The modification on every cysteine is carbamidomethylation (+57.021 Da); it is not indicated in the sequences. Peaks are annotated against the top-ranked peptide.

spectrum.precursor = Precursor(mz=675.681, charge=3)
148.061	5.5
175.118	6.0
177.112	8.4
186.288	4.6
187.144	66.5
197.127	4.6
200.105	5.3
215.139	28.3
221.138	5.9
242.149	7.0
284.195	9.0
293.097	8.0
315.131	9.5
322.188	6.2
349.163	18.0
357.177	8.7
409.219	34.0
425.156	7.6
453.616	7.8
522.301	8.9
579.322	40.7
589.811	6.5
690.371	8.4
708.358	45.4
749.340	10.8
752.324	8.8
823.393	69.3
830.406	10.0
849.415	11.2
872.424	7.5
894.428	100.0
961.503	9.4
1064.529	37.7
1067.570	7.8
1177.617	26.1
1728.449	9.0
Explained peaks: 175.118 is y1, 322.188 is y2, 409.219 is y3, 522.301 is y4, 579.322 is y5, 708.358 is y6, 823.393 is y7, 894.428 is y8, 1064.529 is y9, 1177.617 is y10, 215.139 is b2, 749.340 is b7, 961.503 is b9, 197.127 is b2-18, 830.406 is b8-18, 187.144 is a2, 242.149 is int. K(+42.01)A, 284.195 is int. LK(+42.01), 315.131 is int. AQD, 357.177 is int. K(+42.01)AD
Best candidate: TIAQDYGVLK(+42.01)ADEGISFR [0.99]
Mods: acetylation on K10
Molecular formula: C90H141N23O30
Calculated monoisotopic mass: 2024.0215 Da
Intensity explained: 81%
Species: Homo sapiens
Order not shown by the fragments: T1-I2, A3-G7

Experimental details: Source organism: Homo sapiens. Conditions of this sample: run type: fraction series; strain: Jurkat; material: cell lysate; extract: ubiquitinated peptides (COFRADIC enrichment); method: Q Exactive. Cleaved with trypsin. Fragmentation mode: HCD.